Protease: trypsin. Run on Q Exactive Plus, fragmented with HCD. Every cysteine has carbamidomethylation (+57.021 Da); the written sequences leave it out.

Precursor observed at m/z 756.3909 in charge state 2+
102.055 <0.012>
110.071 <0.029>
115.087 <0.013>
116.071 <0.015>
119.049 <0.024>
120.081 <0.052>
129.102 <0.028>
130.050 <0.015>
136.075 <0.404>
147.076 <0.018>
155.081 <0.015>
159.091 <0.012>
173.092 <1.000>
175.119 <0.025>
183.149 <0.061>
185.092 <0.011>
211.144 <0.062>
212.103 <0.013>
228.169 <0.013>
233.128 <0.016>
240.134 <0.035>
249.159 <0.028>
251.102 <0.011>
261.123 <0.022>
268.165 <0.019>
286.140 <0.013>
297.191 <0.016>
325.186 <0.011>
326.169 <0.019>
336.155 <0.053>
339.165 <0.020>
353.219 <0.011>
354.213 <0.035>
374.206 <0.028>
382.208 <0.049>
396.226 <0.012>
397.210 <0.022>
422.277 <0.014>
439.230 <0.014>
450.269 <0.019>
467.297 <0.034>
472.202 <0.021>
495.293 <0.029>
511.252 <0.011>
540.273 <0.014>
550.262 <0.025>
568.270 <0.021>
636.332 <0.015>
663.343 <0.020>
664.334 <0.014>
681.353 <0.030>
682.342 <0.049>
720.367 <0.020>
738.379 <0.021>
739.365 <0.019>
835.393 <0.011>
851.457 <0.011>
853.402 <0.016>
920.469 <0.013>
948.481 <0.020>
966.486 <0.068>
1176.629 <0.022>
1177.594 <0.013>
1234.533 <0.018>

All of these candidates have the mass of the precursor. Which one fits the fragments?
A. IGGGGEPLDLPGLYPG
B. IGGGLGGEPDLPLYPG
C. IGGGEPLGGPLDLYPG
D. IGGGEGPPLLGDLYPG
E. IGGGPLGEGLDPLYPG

Option E, IGGGPLGEGLDPLYPG.

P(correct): 99%
Marked peaks: 102.055 (imm(E)) | 136.075 (imm(Y)) | 155.081 (y2-H2O) | 173.092 (y2) | 183.149 (internal PL-CO) | 211.144 (internal PL) | 212.103 (internal GGP) | 233.128 (internal YP-CO) | 261.123 (internal YP) | 268.165 (internal GPL) | 286.140 (internal GLD) | 325.186 (internal GGPL) | 326.169 (internal LDP) | 336.155 (y3) | 354.213 (a5) | 374.206 (internal PLY) | 382.208 (b5) | 397.210 (internal PLGE) | 467.297 (a6) | 495.293 (b6) | 663.343 (b8-H2O) | 681.353 (b8) | 720.367 (b9-H2O) | 738.379 (b9) | 851.457 (b10) | 948.481 (b11-H2O) | 966.486 (b11) | 1176.629 (b13)